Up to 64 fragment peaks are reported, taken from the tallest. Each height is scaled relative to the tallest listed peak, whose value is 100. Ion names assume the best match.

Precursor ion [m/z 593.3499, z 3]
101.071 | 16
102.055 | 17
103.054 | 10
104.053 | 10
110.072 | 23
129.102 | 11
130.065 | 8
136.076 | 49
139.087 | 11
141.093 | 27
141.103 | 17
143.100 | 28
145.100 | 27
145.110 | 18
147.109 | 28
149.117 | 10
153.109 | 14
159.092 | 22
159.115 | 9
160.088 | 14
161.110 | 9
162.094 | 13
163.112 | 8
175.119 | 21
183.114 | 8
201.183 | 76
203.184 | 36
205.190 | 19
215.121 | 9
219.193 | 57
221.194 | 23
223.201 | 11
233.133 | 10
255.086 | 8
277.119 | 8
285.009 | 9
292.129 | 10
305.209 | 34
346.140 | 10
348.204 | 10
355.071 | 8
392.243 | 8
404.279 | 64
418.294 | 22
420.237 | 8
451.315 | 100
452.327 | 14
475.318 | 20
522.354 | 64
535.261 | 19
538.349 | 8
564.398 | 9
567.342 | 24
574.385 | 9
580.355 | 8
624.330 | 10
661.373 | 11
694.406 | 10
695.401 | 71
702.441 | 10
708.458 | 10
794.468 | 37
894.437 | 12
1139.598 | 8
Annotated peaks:
451.315  y(1) +K[iTRAQ8plex]
522.354  y(2) +A
708.458  y(4) +SV
404.279  b(1) +[iTRAQ8plex]-V
567.342  b(2) +Y
695.401  b(3) +Q
794.468  b(4) +V
1139.598  b(7)-H2O
101.071  imm Q
102.055  imm E
136.076  imm Y
305.209  intact tag
Plausible peptides:
1. [iTRAQ8plex]-VYQVFESVAK[iTRAQ8plex], 99%
Modifications: an iTRAQ 8-plex tag on the N-terminus and an iTRAQ 8-plex tag on K10; Matched intensity: 37%; Bonds covered: 7 of 9; From protein: 2-methoxy-6-polyprenyl-1,4-benzoquinol methylase, mitochondrial (COQ5, Q5HYK3); Protein's organism: Homo sapiens; Residues the ladder does not order: F5-E6, S7-V8

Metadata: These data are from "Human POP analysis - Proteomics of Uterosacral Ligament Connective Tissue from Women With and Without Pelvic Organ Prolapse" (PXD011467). Organism(s): Homo sapiens. Sample conditions: material: uterosacral ligament connective tissue. The proteins were cleaved with trypsin. The data come from Q Exactive.